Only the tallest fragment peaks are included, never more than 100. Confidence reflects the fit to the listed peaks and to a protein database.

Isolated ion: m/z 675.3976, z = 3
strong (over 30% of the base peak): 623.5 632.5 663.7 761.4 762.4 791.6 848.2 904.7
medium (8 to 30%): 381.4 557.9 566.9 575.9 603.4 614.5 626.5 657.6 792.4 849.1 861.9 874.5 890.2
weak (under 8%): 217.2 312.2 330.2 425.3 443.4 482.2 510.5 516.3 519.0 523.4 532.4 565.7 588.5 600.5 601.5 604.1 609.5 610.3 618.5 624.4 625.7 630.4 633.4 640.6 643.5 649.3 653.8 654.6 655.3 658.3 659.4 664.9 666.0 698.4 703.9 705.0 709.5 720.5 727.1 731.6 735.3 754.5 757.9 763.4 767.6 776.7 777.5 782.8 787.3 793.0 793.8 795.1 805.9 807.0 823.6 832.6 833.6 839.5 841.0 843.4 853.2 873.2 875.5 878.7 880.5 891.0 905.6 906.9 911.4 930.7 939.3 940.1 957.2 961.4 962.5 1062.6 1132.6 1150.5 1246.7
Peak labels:
mz,ion
761.4,y7+
381.4,y7++
874.5,y8+
961.4,y9+
1062.6,y10+
649.3,b6+
962.5,b9+
1150.5,b11+
575.9,b11++
632.5,b12++
890.2,b17++
566.9,b11-H2O++
623.5,b12-H2O++
762.4,y7+ isotope
875.5,y8+ isotope
Interpretation: LHTALLSLLTSIPGFVDVK
Estimated probability: 99%
Modified residues: none
Monoisotopic mass: 2023.1718 Da
Matched intensity: 38%
Bond coverage: 6 of 18
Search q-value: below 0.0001
Measured neutral mass: 2023.171 Da

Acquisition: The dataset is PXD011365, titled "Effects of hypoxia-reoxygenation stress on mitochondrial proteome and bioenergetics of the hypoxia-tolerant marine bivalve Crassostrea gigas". Material from Magallana gigas was analysed. Proteolysis was carried out with trypsin. Low-resolution MS/MS; allow 0.5 m/z on fragment masses.